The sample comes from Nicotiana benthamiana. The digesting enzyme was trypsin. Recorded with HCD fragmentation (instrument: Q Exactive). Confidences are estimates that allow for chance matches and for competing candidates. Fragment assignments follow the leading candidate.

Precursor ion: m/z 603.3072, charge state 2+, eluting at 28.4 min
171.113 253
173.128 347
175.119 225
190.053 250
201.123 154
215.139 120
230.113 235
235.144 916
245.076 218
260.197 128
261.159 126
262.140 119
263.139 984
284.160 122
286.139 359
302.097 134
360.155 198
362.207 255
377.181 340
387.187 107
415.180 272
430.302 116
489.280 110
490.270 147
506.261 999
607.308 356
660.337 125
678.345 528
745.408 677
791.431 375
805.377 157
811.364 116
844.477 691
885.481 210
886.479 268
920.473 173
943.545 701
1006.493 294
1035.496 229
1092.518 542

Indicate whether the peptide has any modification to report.
No reportable modification.

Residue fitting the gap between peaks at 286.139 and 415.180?
The difference is 129.041, which corresponds to glutamate (E), residue mass 129.043.

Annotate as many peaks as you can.
262.140 -> y2 +DK, 506.261 -> y4 +PF, 607.308 -> y5 +T, 678.345 -> y6 +A, 791.431 -> y7 +L, 920.473 -> y8 +E, 1035.496 -> y9 +D, 1092.518 -> y10 +G, 171.113 -> b2 +LG, 286.139 -> b3 +D, 415.180 -> b4 +E, 660.337 -> y6-H2O, 387.187 -> a4, 302.097 -> internal GDE, 360.155 -> internal PFD

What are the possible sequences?
LGDELATPFDK (confidence 0.99)
Probably co-isolated: VYVVGEEGILK/2 at m/z 603.34, with 260.197 -> y2, 263.139 -> b2, 362.207 -> b3, 430.302 -> y4, 745.408 -> y7, 844.477 -> y8, 943.545 -> y9